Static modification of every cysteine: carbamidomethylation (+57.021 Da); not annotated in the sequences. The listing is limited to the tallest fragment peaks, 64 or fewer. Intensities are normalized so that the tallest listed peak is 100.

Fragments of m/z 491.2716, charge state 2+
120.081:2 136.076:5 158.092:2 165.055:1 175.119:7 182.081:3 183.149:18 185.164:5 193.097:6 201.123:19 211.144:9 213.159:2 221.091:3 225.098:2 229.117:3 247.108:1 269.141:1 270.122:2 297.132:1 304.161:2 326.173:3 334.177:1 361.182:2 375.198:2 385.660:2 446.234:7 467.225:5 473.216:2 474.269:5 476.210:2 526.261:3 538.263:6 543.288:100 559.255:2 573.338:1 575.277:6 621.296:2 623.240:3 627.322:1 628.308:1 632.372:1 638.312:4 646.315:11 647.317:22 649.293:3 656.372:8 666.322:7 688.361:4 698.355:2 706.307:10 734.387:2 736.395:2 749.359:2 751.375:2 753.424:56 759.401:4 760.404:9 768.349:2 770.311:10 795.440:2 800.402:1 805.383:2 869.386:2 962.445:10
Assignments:
ion	m/z
y1 +R	175.12
y2 +E	304.16
y3 +A	375.20
y4 +A	446.23
y5 +P	543.29
y6 +L	656.37
y7 +P	753.42
b2 +DL	229.12
b3 +P	326.17
y1-NH3	158.09
y5-NH3	526.26
y7-NH3	736.40
a2	201.12
internal LP-CO	183.15
internal LP	211.14
Possible sequences: {"DLPLPAAER": "high"}
Modified residues: none
Chemical formula: C43H72N12O14
Cleavages seen: 7 of 8
Protein: Transcription termination factor Rho (rho, A0A0V8RSS1)
Position in protein: 157-165
Measured neutral mass: 980.529 Da
Order taken from the database: D1-L2

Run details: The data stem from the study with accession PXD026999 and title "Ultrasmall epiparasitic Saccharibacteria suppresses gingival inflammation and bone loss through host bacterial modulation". The analysed material came from Schaalia odontolytica. Sample details: material: cell wall; medium: brain heart infusion (BHI) broth; time: 24 h growth; extract: mutanolysin-released cell wall proteins. Enzyme used for proteolysis: trypsin. Acquired on Orbitrap Fusion.